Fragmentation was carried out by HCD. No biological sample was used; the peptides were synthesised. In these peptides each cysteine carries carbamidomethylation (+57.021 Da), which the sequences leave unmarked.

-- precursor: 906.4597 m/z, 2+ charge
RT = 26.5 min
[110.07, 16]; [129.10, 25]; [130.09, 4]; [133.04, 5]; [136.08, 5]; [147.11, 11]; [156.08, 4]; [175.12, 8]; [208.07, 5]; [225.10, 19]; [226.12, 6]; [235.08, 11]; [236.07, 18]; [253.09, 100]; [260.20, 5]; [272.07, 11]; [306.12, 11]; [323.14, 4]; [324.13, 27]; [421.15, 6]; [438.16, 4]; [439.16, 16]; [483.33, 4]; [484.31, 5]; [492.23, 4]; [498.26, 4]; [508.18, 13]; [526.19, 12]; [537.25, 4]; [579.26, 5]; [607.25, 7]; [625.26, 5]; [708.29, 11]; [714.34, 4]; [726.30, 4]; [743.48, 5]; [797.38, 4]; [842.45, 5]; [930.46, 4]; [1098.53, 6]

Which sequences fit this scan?
- DHADSVTIDDNKQILK (99%)

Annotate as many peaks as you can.
147.11: y_1
260.20: y_2
743.48: y_6
253.09: b_2
324.13: b_3
439.16: b_4
526.19: b_5
625.26: b_6
726.30: b_7
129.10: y_1-H2O
130.09: y_1-NH3
483.33: y_4-H2O
484.31: y_4-NH3
235.08: b_2-H2O
306.12: b_3-H2O
421.15: b_4-H2O
508.18: b_5-H2O
607.25: b_6-H2O
708.29: b_7-H2O
225.10: a_2
110.07: Imm-H